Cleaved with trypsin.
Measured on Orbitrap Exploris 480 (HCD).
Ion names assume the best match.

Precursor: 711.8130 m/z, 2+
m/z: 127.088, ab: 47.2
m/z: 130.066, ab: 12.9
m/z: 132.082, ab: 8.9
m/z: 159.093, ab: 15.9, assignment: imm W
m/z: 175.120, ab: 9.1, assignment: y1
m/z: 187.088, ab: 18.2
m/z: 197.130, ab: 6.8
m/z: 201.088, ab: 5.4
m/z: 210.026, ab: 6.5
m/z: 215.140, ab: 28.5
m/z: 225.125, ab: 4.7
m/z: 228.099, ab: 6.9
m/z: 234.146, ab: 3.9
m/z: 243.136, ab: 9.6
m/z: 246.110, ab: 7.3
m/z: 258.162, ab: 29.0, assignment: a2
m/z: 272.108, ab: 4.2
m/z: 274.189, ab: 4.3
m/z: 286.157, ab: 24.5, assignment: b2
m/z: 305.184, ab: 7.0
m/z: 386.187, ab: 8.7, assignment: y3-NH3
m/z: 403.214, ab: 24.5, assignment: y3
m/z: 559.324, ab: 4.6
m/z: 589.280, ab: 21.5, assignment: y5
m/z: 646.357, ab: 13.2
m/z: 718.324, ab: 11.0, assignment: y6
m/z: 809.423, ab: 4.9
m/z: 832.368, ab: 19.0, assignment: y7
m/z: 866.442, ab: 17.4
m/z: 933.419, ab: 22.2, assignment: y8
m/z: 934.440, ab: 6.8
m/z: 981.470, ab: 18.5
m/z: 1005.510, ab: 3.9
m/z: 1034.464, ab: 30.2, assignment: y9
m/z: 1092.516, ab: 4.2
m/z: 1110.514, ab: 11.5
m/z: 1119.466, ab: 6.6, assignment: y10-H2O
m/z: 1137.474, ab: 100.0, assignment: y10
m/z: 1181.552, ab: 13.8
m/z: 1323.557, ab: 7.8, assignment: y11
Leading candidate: VWCTTNEGEPMR, firm, 99%
Calculated mass: 1421.6068 Da
Precursor error: +3.3 ppm
Matched intensity: 54%
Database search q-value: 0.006
Observed mass: 1421.611 Da
Order not fixed by the main ion series: G8-E9, P10-M11